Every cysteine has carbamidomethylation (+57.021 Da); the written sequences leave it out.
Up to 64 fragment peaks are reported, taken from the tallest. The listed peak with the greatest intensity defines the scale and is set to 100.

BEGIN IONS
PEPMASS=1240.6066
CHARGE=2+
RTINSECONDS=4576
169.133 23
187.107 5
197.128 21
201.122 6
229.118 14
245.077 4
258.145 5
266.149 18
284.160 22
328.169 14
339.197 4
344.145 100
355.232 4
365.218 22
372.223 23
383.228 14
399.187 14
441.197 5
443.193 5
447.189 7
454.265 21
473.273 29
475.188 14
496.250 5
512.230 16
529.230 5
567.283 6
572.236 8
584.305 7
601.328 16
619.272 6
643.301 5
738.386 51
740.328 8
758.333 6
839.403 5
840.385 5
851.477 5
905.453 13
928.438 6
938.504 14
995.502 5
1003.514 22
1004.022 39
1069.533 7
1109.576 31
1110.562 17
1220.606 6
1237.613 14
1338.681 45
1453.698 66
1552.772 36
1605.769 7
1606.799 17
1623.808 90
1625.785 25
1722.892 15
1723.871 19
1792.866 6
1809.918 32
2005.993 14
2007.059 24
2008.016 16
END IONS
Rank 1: VEDMPVSVAVDTQGNSIHQTGPAK
Probability: 0.99
Chemical formula: C104H170N30O38S | Explained intensity: 82% | Bonds covered: 18 of 23 | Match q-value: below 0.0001 | Protein: Fumarate hydratase class I (SPO1498, Q5LTB6) | Location: 470-493 | Measured neutral mass: 2479.199 Da | Stretches of unproven order: V1-E2, G14-N15, G21-K24
Identified fragments:
- y4, 372.223
- y5, 473.273
- y6, 601.328
- y7, 738.386
- y8, 851.477
- y9, 938.504
- y11, 1109.576
- y12, 1237.613
- y13, 1338.681
- y14, 1453.698
- y15, 1552.772
- y16, 1623.808
- y17, 1722.892
- y18, 1809.918
- y18++, 905.453
- y20, 2005.993
- y20++, 1003.514
- b2, 229.118
- b3, 344.145
- b4, 475.188
- b5, 572.236
- b7, 758.333
- b9, 928.438
- y6-NH3, 584.305
- y12-NH3, 1220.606
- y16-H2O, 1605.769
- y16-NH3, 1606.799
- y18-NH3, 1792.866
- b7-H2O, 740.328
- b8-H2O, 839.403
- a2, 201.122
- a4, 447.189
- int. PV-CO, 169.133
- int. VS, 187.107
- int. PV, 197.128
- int. ED, 245.077
- int. SVA, 258.145
- int. PVS-H2O, 266.149
- int. PVS, 284.160
- int. MPV, 328.169
- int. PVSV, 383.228
- int. DMPV, 443.193
- int. PVSVA, 454.265
- y20++ M+1, 1004.022

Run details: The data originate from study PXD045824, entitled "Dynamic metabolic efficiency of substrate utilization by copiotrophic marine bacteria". The study's record names Alteromonas macleodii and Ruegeria pomeroyi DSS-3. Two copiotrophic marine bacteria, Ruegeria pomeroyi DSS-3 and Alteromonas macleodii MIT1002, were grown in batch culture on glucose, acetate, or both at equal carbon equivalents. Growth, uptake, respiration and gene and protein expression were followed through the growth cycle to understand determinants of bacterial growth and carbon use efficiency. Proteomes of biological triplicates were measured by label-free LC-MS/MS. Cleaved with trypsin. Instrument = Orbitrap Fusion.